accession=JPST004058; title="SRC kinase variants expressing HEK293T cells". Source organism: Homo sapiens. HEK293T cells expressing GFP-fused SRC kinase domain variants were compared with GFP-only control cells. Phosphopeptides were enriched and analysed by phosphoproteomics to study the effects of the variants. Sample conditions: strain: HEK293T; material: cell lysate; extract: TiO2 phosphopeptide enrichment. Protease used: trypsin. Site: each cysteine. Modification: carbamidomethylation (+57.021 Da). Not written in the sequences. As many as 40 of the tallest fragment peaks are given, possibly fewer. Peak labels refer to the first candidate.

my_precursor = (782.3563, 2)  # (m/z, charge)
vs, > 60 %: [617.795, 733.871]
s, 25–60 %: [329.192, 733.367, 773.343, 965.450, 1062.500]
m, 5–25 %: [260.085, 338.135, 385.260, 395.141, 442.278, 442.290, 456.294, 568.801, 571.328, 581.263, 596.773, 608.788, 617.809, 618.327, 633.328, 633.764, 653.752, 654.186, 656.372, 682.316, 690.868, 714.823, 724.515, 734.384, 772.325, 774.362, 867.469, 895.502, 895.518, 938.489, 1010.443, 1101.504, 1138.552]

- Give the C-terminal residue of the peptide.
  R = arginine.

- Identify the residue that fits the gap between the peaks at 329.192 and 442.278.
  Delta = 113.086; match: leucine or isoleucine (L/I) (residue mass 113.084).

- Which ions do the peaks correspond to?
  - y3+, 329.192
- y4+, 442.278
- y12-H3PO4++, 568.801
- y5+, 571.328
- b6-H2O+, 581.263
- y12-H2O++, 608.788
- y12++, 617.795
- y13-H3PO4++, 633.328
- y13++, 682.316
- p-H3PO4++, 733.367
- p-H2O++, 773.343
- y9-H3PO4+, 867.469
- y10-H3PO4+, 938.489
- y9+, 965.450

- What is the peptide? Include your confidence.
  AEEPTAGGS(+79.97)LELPGR, 0.99

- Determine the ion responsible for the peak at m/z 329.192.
  m/z 329.192 is due to y3+, that is, the last 3 residues (PGR), charge 1+.

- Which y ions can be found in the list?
  y3, y4, y5, y9, y12 and y13.

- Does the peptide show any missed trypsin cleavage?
  Count: 0.